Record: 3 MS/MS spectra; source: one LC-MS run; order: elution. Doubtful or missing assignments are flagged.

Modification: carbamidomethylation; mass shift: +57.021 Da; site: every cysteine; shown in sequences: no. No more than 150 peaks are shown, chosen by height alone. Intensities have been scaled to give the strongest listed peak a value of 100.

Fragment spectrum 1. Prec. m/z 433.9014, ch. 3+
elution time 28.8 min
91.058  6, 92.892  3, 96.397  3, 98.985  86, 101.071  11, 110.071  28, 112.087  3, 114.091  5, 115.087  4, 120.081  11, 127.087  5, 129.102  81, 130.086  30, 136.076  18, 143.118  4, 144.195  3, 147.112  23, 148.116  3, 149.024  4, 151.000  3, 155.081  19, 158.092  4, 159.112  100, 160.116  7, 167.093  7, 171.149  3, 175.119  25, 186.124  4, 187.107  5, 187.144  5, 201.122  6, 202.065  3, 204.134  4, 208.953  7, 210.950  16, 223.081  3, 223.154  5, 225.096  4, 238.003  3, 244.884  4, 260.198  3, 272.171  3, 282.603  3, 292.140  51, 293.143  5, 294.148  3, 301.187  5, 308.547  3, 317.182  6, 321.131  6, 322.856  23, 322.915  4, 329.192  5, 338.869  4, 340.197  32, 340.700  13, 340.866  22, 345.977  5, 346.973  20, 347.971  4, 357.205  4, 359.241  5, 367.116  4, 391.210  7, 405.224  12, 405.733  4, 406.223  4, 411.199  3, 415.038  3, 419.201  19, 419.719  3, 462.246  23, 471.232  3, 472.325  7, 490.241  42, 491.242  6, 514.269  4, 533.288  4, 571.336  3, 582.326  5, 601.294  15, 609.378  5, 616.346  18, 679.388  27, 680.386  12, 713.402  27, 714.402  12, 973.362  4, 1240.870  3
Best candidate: RDFAPPGQQKR, 75%
Fragment ions: 175.119 is y1+, 616.346 is y5+, 713.402 is y6+, 357.205 is y6++, 405.733 is y7++, 419.201 is b3+, 490.241 is b4+, 158.092 is y1-NH3+, 391.210 is a3+, 462.246 is a4+, 101.071 is imm Q, 112.087 is imm R-NH3, 120.081 is imm F, 491.242 is b4+ isotope, 714.402 is y6+ isotope

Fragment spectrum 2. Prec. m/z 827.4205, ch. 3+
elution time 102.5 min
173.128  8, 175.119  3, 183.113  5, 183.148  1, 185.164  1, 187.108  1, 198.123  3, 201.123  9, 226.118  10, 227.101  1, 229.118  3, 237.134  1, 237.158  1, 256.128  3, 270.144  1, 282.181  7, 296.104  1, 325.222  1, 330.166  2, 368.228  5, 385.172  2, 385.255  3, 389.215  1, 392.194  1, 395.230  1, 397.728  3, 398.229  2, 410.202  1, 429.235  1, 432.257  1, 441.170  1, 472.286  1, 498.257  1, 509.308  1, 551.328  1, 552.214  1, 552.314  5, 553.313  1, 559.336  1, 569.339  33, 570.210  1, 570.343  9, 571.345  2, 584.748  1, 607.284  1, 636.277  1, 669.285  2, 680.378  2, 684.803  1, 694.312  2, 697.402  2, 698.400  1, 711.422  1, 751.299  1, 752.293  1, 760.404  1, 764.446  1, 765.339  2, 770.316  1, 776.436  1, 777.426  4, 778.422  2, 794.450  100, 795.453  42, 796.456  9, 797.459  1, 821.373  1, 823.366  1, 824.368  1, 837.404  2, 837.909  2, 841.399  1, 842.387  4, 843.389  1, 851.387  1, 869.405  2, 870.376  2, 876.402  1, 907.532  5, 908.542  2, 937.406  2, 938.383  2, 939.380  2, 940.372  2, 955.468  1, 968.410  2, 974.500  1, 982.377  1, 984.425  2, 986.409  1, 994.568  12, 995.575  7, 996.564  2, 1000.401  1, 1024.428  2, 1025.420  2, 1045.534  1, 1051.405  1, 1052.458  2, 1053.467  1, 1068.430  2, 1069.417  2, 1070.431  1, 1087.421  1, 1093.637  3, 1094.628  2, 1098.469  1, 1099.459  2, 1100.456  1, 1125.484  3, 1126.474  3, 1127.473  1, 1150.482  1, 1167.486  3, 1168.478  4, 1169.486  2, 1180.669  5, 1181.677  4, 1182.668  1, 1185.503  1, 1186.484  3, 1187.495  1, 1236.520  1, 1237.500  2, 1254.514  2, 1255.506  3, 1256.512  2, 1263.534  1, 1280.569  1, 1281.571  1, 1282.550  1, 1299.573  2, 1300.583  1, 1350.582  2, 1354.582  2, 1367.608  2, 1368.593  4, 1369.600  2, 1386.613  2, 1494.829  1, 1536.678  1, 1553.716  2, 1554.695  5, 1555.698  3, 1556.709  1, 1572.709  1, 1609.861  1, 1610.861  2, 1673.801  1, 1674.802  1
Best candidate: unknown

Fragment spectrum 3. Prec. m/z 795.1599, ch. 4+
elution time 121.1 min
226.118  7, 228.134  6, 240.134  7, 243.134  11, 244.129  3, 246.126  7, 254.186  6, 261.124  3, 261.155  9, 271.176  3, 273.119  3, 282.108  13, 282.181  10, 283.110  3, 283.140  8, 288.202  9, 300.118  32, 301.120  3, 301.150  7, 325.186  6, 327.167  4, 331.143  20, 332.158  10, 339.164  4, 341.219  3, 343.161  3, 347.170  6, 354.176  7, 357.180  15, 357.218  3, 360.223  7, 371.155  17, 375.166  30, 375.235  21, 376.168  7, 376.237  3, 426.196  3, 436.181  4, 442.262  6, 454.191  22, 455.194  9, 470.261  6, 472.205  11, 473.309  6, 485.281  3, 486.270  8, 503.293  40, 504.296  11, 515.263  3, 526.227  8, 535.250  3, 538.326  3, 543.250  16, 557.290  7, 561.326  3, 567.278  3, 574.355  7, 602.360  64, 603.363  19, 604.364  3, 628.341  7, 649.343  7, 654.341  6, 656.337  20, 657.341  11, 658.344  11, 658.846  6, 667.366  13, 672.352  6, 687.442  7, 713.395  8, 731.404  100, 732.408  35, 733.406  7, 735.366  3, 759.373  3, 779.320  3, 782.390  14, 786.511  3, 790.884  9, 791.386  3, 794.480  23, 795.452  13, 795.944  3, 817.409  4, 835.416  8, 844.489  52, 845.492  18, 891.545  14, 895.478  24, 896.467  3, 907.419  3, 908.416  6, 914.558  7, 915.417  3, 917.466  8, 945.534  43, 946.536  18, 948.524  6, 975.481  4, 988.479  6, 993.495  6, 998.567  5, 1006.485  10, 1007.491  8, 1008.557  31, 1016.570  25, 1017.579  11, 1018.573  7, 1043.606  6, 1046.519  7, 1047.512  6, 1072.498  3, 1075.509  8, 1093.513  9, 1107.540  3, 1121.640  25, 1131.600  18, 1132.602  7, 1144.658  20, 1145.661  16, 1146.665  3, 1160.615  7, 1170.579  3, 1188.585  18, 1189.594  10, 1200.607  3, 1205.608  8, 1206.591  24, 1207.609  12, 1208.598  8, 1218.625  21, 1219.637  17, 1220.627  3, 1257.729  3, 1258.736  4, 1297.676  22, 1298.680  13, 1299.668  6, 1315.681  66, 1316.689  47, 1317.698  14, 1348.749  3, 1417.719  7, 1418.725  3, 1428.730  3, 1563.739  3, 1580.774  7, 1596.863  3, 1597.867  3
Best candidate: none found
A peptide near this m/z would explain some peaks: VNSAYQDKVSLPNYPAIPSDATLEVQSLR [z=4] - 288.202 is y2+, 301.150 is b3+, 375.235 is y3+, 503.293 is y4+, 535.250 is b5+, 602.360 is y5+, 731.404 is y6+, 844.489 is y7+, 945.534 is y8+, 1016.570 is y9+, 1131.600 is y10+, 1205.608 is b11+, 1218.625 is y11+, 1315.681 is y12+, 1596.863 is y15+

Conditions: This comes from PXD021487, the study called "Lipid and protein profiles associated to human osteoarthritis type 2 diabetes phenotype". Sampled organism(s): Homo sapiens. Experimental condition: material: cartilage tissue; clinical group: osteoarthritis; extract: tryptic peptide digest. The digestion used trypsin. Recorded with HCD fragmentation (instrument: Q Exactive).